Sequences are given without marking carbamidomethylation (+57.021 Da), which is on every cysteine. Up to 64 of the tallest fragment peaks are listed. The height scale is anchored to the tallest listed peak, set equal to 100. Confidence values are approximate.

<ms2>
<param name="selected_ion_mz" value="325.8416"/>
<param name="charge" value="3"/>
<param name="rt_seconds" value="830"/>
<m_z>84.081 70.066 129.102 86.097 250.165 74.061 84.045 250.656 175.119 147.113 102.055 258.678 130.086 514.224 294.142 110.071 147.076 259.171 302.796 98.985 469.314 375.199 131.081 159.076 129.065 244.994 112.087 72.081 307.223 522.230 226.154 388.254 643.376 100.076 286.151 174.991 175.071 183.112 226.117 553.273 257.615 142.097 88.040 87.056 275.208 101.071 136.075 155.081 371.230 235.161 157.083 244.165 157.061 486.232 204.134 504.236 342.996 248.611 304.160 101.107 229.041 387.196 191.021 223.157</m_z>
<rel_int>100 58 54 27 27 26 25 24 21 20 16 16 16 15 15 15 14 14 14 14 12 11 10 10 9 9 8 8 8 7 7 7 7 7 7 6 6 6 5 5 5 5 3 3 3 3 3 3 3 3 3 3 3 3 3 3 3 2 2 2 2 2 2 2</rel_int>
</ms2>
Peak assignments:
70.066 imm(P)
74.061 y1++
84.081 imm(K-NH3)
101.107 imm(K)
129.102 y1-H2O+
130.086 y1-NH3+
147.076 a2+
147.113 y1+
157.061 b2-H2O+
175.071 b2+
235.161 y4++
275.208 y2+
469.314 y4+
643.376 y6+
Proposed peptides:
#1 SSSASSPPKK - 99%
PTMs: none | Neutral mass: 974.503 Da | Residues the ladder does not order: S3-A4

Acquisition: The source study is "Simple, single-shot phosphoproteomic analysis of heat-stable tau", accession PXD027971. Species in the dataset: Macaca mulatta and Rattus norvegicus. Proteolysis was carried out with trypsin. Acquired on Q Exactive.